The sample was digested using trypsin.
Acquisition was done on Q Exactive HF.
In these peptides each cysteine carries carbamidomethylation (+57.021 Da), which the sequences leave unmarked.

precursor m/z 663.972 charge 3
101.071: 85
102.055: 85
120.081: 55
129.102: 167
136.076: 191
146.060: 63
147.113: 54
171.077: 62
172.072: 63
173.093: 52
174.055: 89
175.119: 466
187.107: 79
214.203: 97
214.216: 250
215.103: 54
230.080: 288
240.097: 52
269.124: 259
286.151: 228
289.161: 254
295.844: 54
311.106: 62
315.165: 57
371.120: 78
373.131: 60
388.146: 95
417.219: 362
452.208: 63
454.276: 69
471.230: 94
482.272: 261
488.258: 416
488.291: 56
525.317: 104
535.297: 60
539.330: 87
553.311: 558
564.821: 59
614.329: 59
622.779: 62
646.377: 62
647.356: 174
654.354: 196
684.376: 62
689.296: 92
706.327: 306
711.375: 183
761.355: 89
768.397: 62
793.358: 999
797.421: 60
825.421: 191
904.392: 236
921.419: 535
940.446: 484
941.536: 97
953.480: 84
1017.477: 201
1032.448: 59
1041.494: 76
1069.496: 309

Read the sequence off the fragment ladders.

The precursor appears at m/z 663.972 with charge 3+; its neutral mass is 1988.894 Da.

Take water plus a proton (19.018) as the start and read the y series from the C-terminus:
y1 175.119: +156.101 = R
y2 289.161: +114.042 = N
y3 417.219: +128.058 = Q
y4 488.258: +71.039 = A
y ion 706.327: +218.069 = a mass that would fit A + M(+15.99), or M + S
y ion 793.358: +87.031 = S
y ion 921.419: +128.061 = Q
Between the last y ion and the whole peptide (MH+): 1068.48 = an unread stretch

Reading from the N-terminal end, the b series starts at a proton (1.007):
b2 286.151: +285.144 = a mass that would fit E + R, or V + W
b4 482.272: +196.121 = a mass that would fit P + V
b5 553.311: +71.039 = A
b6 654.354: +101.043 = T
b7 711.375: +57.021 = G
b8 825.421: +114.046 = N
b9 940.446: +115.025 = D
b10 1069.496: +129.050 = E

Together the steps give (285.144 Da)(196.121 Da)ATGNDEQS(218.069 Da)AQNR, with each open stretch written as its mass.

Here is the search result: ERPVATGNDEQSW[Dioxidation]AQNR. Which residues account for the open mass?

ER accounts for the 285.144 gap (calc. 285.144).
PV accounts for the 196.121 gap (calc. 196.121).
W[Dioxidation] accounts for the 218.069 gap (calc. 218.069).
Its calculated mass is 1988.894 Da, and the precursor gives 1988.894.

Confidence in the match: 90%
Explained peaks: {"101.071": "imm Q", "102.055": "a1", "172.072": "internal GN", "173.093": "internal AT", "175.119": "y1", "269.124": "b2-17", "286.151": "b2", "289.161": "y2", "388.146": "internal TGND", "417.219": "y3", "452.208": "y7-18(2+)", "454.276": "a4", "471.230": "y4-17", "482.272": "b4", "488.258": "y4", "525.317": "a5", "535.297": "b5-18", "553.311": "b5", "654.354": "b6", "689.296": "y5-17", "706.327": "y5", "711.375": "b7", "793.358": "y6", "797.421": "a8", "825.421": "b8", "904.392": "y7-17", "921.419": "y7", "940.446": "b9", "1032.448": "y8-18", "1041.494": "a10", "1069.496": "b10"}